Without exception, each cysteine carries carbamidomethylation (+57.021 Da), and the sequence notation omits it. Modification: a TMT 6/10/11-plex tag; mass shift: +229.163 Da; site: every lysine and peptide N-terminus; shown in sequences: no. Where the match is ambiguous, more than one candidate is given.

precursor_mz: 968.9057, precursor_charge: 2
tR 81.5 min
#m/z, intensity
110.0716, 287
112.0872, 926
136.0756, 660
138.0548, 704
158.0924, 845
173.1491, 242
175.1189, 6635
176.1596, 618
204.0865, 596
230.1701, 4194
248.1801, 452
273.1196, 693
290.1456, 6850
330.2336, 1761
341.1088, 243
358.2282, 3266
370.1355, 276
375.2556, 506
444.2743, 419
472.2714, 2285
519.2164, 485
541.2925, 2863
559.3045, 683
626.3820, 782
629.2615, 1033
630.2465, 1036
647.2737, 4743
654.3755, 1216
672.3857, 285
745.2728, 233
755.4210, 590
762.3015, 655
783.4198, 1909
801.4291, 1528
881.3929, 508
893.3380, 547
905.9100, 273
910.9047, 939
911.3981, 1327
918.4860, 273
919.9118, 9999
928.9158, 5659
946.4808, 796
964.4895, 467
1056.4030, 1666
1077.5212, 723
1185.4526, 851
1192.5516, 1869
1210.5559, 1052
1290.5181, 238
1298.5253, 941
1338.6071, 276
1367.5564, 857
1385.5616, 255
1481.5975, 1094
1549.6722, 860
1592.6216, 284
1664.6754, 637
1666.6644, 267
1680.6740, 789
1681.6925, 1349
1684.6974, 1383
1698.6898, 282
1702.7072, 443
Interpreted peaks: R-NH3 immonium (112.0872) | Y immonium (136.0756) | y(1)-NH3+ (158.0924) | y(1)+ (175.1189) | cleaved tag (230.1701) | y(2)-NH3+ (273.1196) | y(2)+ (290.1456) | a(1)+ (330.2336) | b(1)+ (358.2282) | a(2)+ (444.2743) | b(2)+ (472.2714) | y(4)+ (519.2164) | b(3)-H3PO4+ (541.2925) | y(5)-H2O+ (629.2615) | y(5)-NH3+ (630.2465) | y(5)+ (647.2737) | b(4)-H3PO4+ (654.3755) | y(6)-NH3+ (745.2728) | y(6)+ (762.3015) | b(5)-H3PO4+ (783.4198) | b(5)+ (881.3929) | y(7)+ (893.3380) | precursor-H3PO4++ (919.9118) | b(6)-H3PO4+ (946.4808) | y(8)+ (1056.4030) | b(7)-H3PO4+ (1077.5212) | y(9)+ (1185.4526) | b(8)-H3PO4+ (1192.5516) | b(8)+ (1290.5181) | y(10)+ (1298.5253) | y(11)-H3PO4+ (1367.5564) | y(12)-H3PO4+ (1481.5975) | b(11)-H3PO4+ (1549.6722)
Potential peptides:
  QNS[+79.9663]LEYMDQNDDR (prob. 0.99)
Elemental formula: C72[13C]4H119N21[15N]O33PS | Theoretical neutral mass: 1935.7873 Da | Precursor mass error: +4.9 ppm | Explained intensity: 73% | Bond coverage: 11 of 12 | Protein: Hepatic and glial cell adhesion molecule (Hepacam, Q640R3) | Protein positions: 278-290 | Species: Mus musculus | Neutral mass: 1935.797 Da

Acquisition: The biological source of the sample is Mus musculus. Recorded for this sample: method: TMT labelled, phosphopeptide enrichment, LC-MS/MS. The proteins were cleaved with trypsin. The fragmentation method was HCD.